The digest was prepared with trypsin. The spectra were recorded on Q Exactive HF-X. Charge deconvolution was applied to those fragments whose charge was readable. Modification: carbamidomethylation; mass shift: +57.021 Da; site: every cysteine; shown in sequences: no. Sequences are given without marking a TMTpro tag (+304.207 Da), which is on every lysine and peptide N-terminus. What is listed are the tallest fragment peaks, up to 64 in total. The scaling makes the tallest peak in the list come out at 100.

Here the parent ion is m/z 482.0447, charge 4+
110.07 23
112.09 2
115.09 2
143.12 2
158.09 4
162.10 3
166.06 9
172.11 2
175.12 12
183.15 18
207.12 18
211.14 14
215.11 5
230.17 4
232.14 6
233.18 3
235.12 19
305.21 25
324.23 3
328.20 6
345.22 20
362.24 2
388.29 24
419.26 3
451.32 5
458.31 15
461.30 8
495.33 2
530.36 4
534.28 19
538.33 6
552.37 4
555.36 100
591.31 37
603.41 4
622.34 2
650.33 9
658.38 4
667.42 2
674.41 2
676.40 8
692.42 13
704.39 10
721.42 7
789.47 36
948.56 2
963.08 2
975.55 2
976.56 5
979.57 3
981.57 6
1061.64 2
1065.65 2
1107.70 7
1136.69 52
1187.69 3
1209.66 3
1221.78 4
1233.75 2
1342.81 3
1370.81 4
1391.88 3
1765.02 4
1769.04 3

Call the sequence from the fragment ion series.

For precursor m/z 482.0447 and charge 4+: neutral mass 1924.150 Da.

y ladder, read from the C-terminal end, beginning with water plus a proton (19.018):
y1 175.12: +156.10 = R
y2 232.14: +57.02 = G
y3 345.22: +113.08 = L/I
y4 458.31: +113.09 = L/I
y5 555.36: +97.05 = P
y6 692.42: +137.06 = H
y7 789.47: +97.05 = P
y8 1221.78: +432.31 = K(+304.21)
y10 1391.88: +170.10 = maybe A + V, or G + L/I; order not shown
The last y ion falls 533.28 short of MH+, which corresponds to maybe D + N, after taking off the terminal +304.21; order not shown

b ladder as read from the N-terminus, with a proton (1.007) as the base:
b1 362.24: +361.23 = G with the terminal +304.21
b2 419.26: +57.02 = G
b3 534.28: +115.02 = D
b4 591.31: +57.03 = G
b5 704.39: +113.08 = L/I
b6 1136.69: +432.30 = K(+304.21)
b7 1233.75: +97.06 = P
b8 1370.81: +137.06 = H

Peptide matched to the spectrum: GGDGIKPHPIIGR, computed mass 1924.150 Da. Note that the steps do not separate L from I.

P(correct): 0.99
Annotated peaks: y(1) = 175.12; y(2) = 232.14; y(3) = 345.22; y(4) = 458.31; y(5) = 555.36; y(6) = 692.42; y(7) = 789.47; y(8) = 1221.78; y(10) = 1391.88; b(1) = 362.24; b(2) = 419.26; b(3) = 534.28; b(4) = 591.31; b(5) = 704.39; b(6) = 1136.69; b(7) = 1233.75; b(8) = 1370.81; y(1)-NH3 = 158.09; y(2)-NH3 = 215.11; y(3)-NH3 = 328.20; y(5)-NH3 = 538.33; a(5) = 676.40; a(8) = 1342.81; precursor++ = 963.08; internal PI-CO = 183.15; internal PH-CO = 207.12; internal PI = 211.14; internal PH = 235.12; internal PII = 324.23; internal KP = 530.36; internal GIK = 603.41; internal KPH = 667.42; immonium H = 110.07; immonium R-NH3 = 112.09; tag ion = 305.21